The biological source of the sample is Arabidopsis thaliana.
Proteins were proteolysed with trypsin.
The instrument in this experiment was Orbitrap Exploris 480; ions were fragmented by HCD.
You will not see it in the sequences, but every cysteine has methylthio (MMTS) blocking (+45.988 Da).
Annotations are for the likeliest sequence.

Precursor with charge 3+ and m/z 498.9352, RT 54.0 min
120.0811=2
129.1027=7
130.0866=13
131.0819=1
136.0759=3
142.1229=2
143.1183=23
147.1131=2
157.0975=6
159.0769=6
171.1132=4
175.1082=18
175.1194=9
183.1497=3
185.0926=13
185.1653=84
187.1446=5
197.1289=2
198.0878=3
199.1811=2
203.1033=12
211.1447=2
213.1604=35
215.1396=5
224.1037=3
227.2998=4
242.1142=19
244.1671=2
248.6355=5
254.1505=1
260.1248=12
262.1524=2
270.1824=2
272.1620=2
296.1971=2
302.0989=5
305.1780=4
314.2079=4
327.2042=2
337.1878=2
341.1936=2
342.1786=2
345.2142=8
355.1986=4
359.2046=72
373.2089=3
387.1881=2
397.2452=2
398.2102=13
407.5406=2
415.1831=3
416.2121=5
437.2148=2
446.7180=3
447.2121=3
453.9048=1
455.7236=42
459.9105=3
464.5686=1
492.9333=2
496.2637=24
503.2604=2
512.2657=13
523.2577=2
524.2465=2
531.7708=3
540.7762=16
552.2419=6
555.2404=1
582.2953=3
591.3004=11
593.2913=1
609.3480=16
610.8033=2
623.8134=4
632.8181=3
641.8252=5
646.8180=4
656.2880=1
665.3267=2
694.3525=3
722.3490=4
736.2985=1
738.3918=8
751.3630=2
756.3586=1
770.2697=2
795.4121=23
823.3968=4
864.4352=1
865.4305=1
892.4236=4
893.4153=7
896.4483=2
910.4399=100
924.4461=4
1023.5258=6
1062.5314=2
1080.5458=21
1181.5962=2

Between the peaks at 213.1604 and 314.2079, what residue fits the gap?
The residue mass of threonine (T) is 101.0477, which matches the gap of 101.0475.

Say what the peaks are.
910.4399 y8; 185.1653 a2; 359.2046 y3; 455.7236 y8^2; 213.1604 b2; 496.2637 y4; 795.4121 y7; 143.1183 internal-GI-CO; 1080.5458 y10; 242.1142 internal-TTG-H2O; 175.1082 internal-TT-CO; 540.7762 y10^2; 609.3480 y5; 512.2657 y9^2; 398.2102 y7^2; 185.0926 internal-PS; 203.1033 internal-TT; 260.1248 internal-TTG; 591.3004 y11^2; 175.1194 y1; 738.3918 y6; 893.4153 y8-NH3; 157.0975 internal-PS-CO; 159.0769 internal-TG; 1023.5258 y9; 641.8252 y12^2; 187.1446 internal-LT-CO; 248.6355 y4^2; 302.0989 internal-N[Deamidated]GE; 215.1396 internal-LT; 305.1780 y5^2; 314.2079 b3; 171.1132 internal-GI; 892.4236 y8-H2O; 415.1831 internal-IN[Deamidated]GE; 582.2953 y11-H2O^2; 373.2089 internal-LTTG; 632.8181 y12-H2O^2; 531.7708 y10-H2O^2; 446.7180 y8-H2O^2; 447.2121 y8-NH3^2; 296.1971 b3-H2O; 342.1786 y3-NH3; 1181.5962 y11; 262.1524 y2; 197.1289 internal-LT-H2O; 272.1620 internal-TGI; 397.2452 b4-H2O; 341.1936 y3-H2O; 387.1881 internal-TGIN[Deamidated]; 492.9333 prec-H2O^3; 1062.5314 y10-H2O; 503.2604 y9-H2O^2; 437.2148 internal-GELH; 131.0819 internal-TG-CO; 254.1505 internal-TGI-H2O

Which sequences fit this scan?
VLTTGIN[Deamidated]GELHPSR
Estimated confidence: confident

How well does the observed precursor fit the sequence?
Referenced to the computed m/z of 498.9352, the error is 0.0 ppm.